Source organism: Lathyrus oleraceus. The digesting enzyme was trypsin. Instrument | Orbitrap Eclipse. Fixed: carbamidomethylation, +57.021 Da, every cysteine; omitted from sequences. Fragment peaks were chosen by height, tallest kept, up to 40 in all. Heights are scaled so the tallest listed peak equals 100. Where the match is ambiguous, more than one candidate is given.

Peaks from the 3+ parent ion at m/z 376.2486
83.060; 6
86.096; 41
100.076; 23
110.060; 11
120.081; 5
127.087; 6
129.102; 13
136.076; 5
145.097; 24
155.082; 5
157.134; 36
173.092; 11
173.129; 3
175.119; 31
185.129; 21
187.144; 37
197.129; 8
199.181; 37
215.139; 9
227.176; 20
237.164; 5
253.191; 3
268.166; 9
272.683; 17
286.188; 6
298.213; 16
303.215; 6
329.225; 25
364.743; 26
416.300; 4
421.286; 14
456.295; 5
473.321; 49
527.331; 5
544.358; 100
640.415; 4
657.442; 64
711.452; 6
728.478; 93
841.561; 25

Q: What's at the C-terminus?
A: R = arginine.

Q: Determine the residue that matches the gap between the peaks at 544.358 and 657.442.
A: The gap equals 113.084 and corresponds to leucine or isoleucine (L/I), which has a residue mass of 113.084.

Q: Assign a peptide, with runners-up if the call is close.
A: {"ATLLALAGLKR": 0.99}

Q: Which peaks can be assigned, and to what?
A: 544.358 y5, 728.478 y7, 657.442 y6, 473.321 y4, 86.096 Imm-L/I, 199.181 LL-CO internal, 187.144 TL-CO internal, 157.134 LA-CO internal, 175.119 y1, 364.743 y7^2, 329.225 y6^2, 841.561 y8, 145.097 a2, 185.129 LA internal, 227.176 LL internal, 272.683 y5^2, 298.213 LLA internal, 421.286 y8^2, 173.092 b2, 215.139 TL internal, 268.166 b3-H2O, 197.129 TL-H2O internal, 303.215 y2, 286.188 y2-NH3, 155.082 b2-H2O, 527.331 y5-NH3, 237.164 y4^2, 456.295 y4-NH3, 416.300 y3, 640.415 y6-NH3